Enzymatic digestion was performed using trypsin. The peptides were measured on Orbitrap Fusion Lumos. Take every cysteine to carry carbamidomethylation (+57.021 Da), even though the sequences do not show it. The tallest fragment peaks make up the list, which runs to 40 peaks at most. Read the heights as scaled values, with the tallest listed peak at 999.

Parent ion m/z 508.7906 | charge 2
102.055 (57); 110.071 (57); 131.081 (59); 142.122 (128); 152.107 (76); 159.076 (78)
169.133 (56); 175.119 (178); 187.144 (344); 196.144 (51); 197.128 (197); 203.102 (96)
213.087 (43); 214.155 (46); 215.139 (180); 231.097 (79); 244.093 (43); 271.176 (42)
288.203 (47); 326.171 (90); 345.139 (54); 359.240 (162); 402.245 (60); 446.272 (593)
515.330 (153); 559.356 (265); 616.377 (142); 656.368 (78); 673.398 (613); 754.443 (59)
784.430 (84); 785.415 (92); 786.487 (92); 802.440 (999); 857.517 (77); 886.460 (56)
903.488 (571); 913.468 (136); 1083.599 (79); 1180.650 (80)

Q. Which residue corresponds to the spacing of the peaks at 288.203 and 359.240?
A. With a residue mass of 71.037, alanine (A) matches the gap of 71.037.

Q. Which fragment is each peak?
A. 175.119 y1 +R | 288.203 y2 +L | 359.240 y3 +A | 446.272 y4 +S | 559.356 y5 +L | 673.398 y6 +N | 802.440 y7 +E | 903.488 y8 +T | 215.139 b2 +LT | 271.176 y2-NH3 | 656.368 y6-NH3 | 784.430 y7-H2O | 785.415 y7-NH3 | 886.460 y8-NH3 | 197.128 b2-H2O | 326.171 b3-H2O | 187.144 a2 | 131.081 SA-CO internal | 159.076 SA internal | 203.102 TE-CO internal | 213.087 TE-H2O internal | 231.097 TE internal | 244.093 EN internal | 345.139 TEN internal | 102.055 imm(E)

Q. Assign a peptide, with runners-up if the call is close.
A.
  LTENLSALR (confidence 0.99)

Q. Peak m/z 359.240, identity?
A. The signal at m/z 359.240 corresponds to y3, namely the last 3 residues (ALR), charge 1+.

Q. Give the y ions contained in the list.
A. y1, y2, y3, y4, y5, y6, y7 and y8.